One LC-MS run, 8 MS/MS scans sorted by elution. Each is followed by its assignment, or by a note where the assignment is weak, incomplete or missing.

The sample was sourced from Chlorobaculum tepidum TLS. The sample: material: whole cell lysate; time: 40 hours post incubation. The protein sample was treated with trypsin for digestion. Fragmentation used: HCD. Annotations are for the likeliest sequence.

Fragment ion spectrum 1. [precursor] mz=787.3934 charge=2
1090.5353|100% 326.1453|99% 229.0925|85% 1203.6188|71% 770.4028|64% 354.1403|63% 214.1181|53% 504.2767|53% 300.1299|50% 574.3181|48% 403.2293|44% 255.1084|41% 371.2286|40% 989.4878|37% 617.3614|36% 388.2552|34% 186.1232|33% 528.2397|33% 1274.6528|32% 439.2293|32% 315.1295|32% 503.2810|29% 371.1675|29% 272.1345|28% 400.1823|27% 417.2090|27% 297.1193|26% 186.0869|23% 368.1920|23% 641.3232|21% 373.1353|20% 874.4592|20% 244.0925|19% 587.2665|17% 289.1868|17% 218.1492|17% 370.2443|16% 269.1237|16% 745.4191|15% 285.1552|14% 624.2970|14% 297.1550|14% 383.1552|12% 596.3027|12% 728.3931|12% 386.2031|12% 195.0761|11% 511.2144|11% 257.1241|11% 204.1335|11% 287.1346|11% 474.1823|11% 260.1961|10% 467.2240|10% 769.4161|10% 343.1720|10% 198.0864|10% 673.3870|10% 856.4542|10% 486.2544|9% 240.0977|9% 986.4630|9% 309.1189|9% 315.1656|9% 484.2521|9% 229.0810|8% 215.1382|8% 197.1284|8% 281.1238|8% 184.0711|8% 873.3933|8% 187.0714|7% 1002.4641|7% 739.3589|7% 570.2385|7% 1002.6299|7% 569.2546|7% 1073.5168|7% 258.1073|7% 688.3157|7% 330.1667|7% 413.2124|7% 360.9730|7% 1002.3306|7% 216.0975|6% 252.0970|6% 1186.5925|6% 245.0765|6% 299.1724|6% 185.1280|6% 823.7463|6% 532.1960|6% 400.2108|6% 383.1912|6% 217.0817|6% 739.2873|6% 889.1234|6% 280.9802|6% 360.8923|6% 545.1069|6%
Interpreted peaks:
218.1492  y2
229.0925  b3
257.1241  int(NAA)
269.1237  int(TNA-H2O)
272.1345  a4
287.1346  int(TNA)
289.1868  y3
300.1299  b4
330.1667  int(LTD)
343.1720  a5
354.1403  b5-NH3
371.1675  b5
373.1353  int(DEQ)
386.2031  y4-NH3
403.2293  y4
467.2240  b6-NH3
474.1823  int(TDEQ)
484.2521  b6
504.2767  y5
617.3614  y6
728.3931  y7-NH3
745.4191  y7
856.4542  y8-H2O
874.4592  y8
989.4878  y9
1073.5168  y10-NH3
1090.5353  y10
1186.5925  y11-NH3
1203.6188  y11
1274.6528  y12
Proposed peptides:
1. GGNAALTDEQLTNAAK - 99%

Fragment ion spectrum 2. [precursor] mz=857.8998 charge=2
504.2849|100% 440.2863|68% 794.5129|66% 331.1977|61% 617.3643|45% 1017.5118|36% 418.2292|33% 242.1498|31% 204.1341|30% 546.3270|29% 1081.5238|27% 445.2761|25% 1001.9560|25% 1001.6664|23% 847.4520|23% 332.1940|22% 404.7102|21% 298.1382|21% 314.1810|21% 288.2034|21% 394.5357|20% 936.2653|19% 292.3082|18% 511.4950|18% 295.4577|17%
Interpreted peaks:
204.1341  y2
314.1810  y3-H2O
332.1940  y3
445.2761  y4
546.3270  y5
617.3643  y6
847.4520  y8
1081.5238  y10
Proposed peptides:
1. IGSNDFSM(+15.99)TEATIQGK - 90%

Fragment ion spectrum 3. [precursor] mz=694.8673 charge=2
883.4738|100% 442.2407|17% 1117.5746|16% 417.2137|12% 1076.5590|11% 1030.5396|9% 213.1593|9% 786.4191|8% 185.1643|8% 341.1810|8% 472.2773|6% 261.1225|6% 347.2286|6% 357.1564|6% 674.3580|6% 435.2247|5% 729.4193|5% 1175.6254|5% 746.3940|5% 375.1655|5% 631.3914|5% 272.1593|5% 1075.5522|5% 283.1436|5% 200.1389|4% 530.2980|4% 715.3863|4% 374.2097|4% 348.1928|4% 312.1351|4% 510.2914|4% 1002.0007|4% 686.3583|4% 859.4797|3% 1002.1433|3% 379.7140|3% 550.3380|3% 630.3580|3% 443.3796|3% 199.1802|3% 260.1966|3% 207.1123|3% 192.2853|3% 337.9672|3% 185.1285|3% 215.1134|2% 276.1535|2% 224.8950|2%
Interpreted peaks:
215.1134  y2-NH3
272.1593  b3
341.1810  b4-H2O
348.1928  int(LSF)
442.2407  y9++
530.2980  y5
674.3580  b7
686.3583  precursor-NH3++
715.3863  y7
786.4191  y8
883.4738  y9
1030.5396  y10
1117.5746  y11
Proposed peptides:
1. TGLSFPAANQAVGR - 90%

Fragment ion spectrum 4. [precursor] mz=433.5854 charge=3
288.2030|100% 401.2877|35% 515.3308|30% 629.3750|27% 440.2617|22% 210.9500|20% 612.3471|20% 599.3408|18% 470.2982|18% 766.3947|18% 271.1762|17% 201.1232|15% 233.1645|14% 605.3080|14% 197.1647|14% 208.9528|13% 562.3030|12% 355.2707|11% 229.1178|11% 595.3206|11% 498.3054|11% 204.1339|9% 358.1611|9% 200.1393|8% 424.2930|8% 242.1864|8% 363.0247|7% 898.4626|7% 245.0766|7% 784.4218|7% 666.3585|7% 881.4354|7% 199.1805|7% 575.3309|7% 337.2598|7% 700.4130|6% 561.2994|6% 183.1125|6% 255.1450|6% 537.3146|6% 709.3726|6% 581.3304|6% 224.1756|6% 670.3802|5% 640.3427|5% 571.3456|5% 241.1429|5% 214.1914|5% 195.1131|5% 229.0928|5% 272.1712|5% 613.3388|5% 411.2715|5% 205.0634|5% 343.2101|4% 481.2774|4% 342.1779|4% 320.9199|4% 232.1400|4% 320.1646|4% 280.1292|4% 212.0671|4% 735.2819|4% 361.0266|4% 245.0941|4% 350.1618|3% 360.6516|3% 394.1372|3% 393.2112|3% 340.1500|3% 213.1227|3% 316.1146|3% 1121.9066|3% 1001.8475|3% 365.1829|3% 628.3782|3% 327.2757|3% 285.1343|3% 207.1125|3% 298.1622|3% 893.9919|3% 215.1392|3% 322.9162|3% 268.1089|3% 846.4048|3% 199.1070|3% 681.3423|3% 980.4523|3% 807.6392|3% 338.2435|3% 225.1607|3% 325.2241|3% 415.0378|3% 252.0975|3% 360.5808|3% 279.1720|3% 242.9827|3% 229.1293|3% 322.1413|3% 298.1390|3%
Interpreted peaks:
201.1232  int(LD-CO)
214.1914  a2
224.1756  b2-H2O
225.1607  b2-NH3
229.0928  int(NN)
229.1178  int(LD)
242.1864  b2
245.0766  int(DE)
271.1762  y2-NH3
288.2030  y2
316.1146  int(DEA)
327.2757  a3
337.2598  b3-H2O
338.2435  b3-NH3
340.1500  int(LDE-H2O)
342.1779  int(NNI)
355.2707  b3
358.1611  int(LDE)
401.2877  y3
470.2982  b4
498.3054  y4-NH3
515.3308  y4
571.3456  a5
581.3304  b5-H2O
599.3408  b5
612.3471  y5-NH3
629.3750  y5
670.3802  b6
700.4130  y6
784.4218  b7
881.4354  b8-NH3
898.4626  b8
Proposed peptides:
1. KILDEANNIIR - 99%

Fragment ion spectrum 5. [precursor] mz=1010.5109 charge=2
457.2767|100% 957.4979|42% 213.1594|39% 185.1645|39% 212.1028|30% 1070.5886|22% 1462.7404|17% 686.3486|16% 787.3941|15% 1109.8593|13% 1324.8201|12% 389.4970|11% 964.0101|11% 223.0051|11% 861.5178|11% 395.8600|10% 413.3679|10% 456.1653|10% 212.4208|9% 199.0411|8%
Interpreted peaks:
185.1645  a2
212.1028  int(PN)
213.1594  b2
457.2767  y4
686.3486  y6
787.3941  y7
957.4979  y9
1070.5886  y10
Proposed peptides:
1. LVMAGSNNYLGLTNDPNVK - 90%

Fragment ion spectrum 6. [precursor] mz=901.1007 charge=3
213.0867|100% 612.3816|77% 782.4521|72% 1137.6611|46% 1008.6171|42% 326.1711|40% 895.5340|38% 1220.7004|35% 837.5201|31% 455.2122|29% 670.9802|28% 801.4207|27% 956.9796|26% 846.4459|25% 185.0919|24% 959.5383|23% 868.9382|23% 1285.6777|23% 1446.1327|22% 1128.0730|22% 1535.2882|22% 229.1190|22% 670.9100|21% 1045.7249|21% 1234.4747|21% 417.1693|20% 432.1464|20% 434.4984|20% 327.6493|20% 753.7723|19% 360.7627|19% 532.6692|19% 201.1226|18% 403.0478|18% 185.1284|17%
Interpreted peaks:
612.3816  y5
782.4521  y7-CH4SO
846.4459  y7
895.5340  y8-CH4SO
956.9796  y16++
959.5383  y8
1008.6171  y9-CH4SO
1137.6611  y10-CH4SO
Proposed peptides:
1. GNPDLEYALDQHM(+15.99)ELISM(+15.99)PQLVR - 60%

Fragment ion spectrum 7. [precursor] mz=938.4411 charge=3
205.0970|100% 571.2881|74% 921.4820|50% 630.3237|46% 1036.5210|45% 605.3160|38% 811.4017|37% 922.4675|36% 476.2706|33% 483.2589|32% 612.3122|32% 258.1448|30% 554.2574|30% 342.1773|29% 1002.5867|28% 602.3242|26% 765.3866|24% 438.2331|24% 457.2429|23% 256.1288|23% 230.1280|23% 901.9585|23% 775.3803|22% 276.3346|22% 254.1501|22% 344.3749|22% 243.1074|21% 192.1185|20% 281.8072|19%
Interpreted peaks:
205.0970  b2
230.1280  y4-NH3++
243.1074  int(AGN)
258.1448  y2-H2O
476.2706  y4
605.3160  y5
1036.5210  y9
Proposed peptides:
1. GFAWLDTGTHESFQEAGNFIETVEK - 60%

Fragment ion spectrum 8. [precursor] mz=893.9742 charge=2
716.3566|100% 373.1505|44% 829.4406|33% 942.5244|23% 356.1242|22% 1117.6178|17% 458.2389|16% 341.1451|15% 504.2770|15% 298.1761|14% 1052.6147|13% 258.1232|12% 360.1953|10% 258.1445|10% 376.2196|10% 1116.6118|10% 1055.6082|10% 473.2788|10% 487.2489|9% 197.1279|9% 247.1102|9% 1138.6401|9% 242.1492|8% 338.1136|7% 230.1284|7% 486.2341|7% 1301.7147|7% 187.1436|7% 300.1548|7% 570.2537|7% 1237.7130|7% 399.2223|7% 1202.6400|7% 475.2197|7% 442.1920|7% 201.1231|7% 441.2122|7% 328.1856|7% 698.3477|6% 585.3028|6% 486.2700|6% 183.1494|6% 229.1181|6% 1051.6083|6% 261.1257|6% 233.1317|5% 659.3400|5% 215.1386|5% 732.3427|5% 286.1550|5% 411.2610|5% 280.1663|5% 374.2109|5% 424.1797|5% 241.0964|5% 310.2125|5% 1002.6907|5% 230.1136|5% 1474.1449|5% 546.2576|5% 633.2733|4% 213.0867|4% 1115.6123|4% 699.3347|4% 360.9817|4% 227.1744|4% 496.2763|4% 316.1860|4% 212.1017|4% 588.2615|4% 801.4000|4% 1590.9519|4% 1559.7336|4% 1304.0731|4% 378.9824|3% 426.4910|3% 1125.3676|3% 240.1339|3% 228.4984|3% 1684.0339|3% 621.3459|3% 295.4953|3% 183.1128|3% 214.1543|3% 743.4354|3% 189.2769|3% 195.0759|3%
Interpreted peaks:
201.1231  int(DI-CO)
212.1017  int(QT-H2O)
213.0867  int(PD)
227.1744  int(IL)
229.1181  int(DI)
230.1136  int(QT)
230.1284  a2
233.1317  int(M(+15.99)I-CO)
247.1102  int(VM(+15.99))
258.1232  b2
258.1445  y2-NH3
261.1257  int(M(+15.99)I)
300.1548  int(ADI)
328.1856  int(DIV)
341.1451  int(PDQ)
360.1953  int(IVM(+15.99))
373.1505  b3
374.2109  int(M(+15.99)IL)
376.2196  y3
399.2223  int(ADIV)
442.1920  int(PDQT)
458.2389  a4
473.2788  int(IVM(+15.99)I)
475.2197  int(DIVM(+15.99))
486.2341  b4
486.2700  y4-H2O
487.2489  y4-NH3
504.2770  y4
570.2537  int(PDQTQ)
585.3028  b5
698.3477  y6-H2O
699.3347  y6-NH3
716.3566  y6
732.3427  b6
829.4406  y7
942.5244  y8
1055.6082  y9
1138.6401  y10-CH4SO
1202.6400  y10
1237.7130  y11-CH4SO
1301.7147  y11
Proposed peptides:
1. WADIVM(+15.99)ILLPDQTQK - 99%